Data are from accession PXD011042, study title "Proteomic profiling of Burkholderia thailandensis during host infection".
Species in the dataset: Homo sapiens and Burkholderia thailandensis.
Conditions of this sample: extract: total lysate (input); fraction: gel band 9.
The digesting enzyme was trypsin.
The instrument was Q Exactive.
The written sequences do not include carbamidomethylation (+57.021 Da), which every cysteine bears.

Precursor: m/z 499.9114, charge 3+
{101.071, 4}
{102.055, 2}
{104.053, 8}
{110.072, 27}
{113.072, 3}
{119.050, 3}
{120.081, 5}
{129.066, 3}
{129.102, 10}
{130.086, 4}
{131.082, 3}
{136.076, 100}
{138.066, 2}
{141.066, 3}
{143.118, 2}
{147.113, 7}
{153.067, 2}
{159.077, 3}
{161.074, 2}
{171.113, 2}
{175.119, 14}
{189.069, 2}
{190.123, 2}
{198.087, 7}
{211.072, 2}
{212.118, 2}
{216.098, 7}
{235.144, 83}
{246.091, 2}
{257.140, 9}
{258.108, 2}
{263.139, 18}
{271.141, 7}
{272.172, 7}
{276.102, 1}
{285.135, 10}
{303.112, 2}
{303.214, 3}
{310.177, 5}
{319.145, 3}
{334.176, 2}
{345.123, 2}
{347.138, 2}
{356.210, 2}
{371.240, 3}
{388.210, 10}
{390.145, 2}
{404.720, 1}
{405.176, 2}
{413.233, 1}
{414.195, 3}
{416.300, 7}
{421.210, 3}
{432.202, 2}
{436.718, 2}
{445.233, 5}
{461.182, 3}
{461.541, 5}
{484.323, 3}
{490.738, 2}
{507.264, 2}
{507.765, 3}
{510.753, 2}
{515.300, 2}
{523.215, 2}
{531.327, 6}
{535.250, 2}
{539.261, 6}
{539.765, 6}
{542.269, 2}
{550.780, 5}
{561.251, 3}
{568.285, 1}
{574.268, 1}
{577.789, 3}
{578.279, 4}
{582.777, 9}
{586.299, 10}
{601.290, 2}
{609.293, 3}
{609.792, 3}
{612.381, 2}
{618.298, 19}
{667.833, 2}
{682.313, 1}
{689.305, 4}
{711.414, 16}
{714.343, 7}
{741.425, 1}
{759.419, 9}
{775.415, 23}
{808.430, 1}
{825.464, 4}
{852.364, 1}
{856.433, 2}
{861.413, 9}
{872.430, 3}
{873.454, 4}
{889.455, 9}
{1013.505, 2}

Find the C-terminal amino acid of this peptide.
R (arginine).

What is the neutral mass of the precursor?
1496.712 Da, from (m/z − 1.00728) × 3.

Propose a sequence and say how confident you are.
YVASGMNPM[+15.9949]DLKR
Estimated probability: 99%

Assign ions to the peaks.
{"y1": 175.119, "y2": 303.214, "y3": 416.300, "y4": 531.327, "y6": 775.415, "y6^2": 388.210, "y7": 889.455, "y7^2": 445.233, "y8^2": 510.753, "y9^2": 539.261, "y10^2": 582.777, "y11^2": 618.298, "y12^2": 667.833, "b2": 263.139, "b3": 334.176, "b4": 421.210, "y6-CH4SO": 711.414, "y6-CH4SO^2": 356.210, "y7-CH4SO": 825.464, "y7-NH3": 872.430, "y7-CH4SO^2": 413.233, "y7-NH3^2": 436.718, "y9-CH4SO^2": 507.264, "y10-CH4SO^2": 550.780, "y10-NH3^2": 574.268, "y11-CH4SO^2": 586.299, "y11-H2O^2": 609.293, "a2": 235.144, "AS-CO internal": 131.082, "AS-H2O internal": 141.066, "VA-CO internal": 143.118, "AS internal": 159.077, "GM-CO internal": 161.074, "VA internal": 171.113, "GM internal": 189.069, "ASG-H2O internal": 198.087, "ASG internal": 216.098, "MN internal": 246.091, "SGM internal": 276.102, "GMN internal": 303.112, "ASGM internal": 347.138, "SGMN internal": 390.145, "imm(M)": 104.053, "imm(Y)": 136.076, "y9-CH4SO^2 iso1": 507.765, "y9^2 iso1": 539.765, "y11-H2O^2 iso1": 609.792}

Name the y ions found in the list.
y1, y2, y3, y4, y6, y7, y8, y9, y10, y11 and y12.

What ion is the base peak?
m/z 136.076, ion imm(Y), the immonium ion of tyrosine.